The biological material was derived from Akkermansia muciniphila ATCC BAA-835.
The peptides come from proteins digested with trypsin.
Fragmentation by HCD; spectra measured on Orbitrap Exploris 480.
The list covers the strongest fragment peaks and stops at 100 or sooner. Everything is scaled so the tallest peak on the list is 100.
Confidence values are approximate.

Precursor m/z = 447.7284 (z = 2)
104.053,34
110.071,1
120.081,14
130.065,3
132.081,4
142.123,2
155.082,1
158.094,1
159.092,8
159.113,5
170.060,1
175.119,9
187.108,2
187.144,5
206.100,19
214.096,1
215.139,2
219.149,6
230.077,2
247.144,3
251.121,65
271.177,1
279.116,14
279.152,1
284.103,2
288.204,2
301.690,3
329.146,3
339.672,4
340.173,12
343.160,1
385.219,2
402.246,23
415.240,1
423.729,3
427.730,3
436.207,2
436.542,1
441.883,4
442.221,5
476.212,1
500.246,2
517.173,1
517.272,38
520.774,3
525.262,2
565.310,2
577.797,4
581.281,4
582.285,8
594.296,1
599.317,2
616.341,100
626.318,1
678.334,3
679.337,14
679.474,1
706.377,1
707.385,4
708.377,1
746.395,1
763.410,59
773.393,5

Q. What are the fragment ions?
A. y1+ 175.119, y2+ 288.204, y3+ 402.246, y4+ 517.272, y5+ 616.341, y6+ 763.410, b2+ 279.116, y1-NH3+ 158.094, y2-NH3+ 271.177, y3-NH3+ 385.219, y4-NH3+ 500.246, y5-NH3+ 599.317, a2+ 251.121, int. FV-CO 219.149, int. DN 230.077, int. FV 247.144, int. VDN 329.146, int. DNI 343.160, int. FVDN 476.212, Imm-M 104.053, Imm-F 120.081

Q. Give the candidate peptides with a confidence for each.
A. MFVDNIR (prob. 0.99)

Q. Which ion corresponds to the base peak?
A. Ion: y5+. m/z: 616.341. Corresponds to the last 5 residues (VDNIR), charge 1+.

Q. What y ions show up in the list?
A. y1, y2, y3, y4, y5 and y6.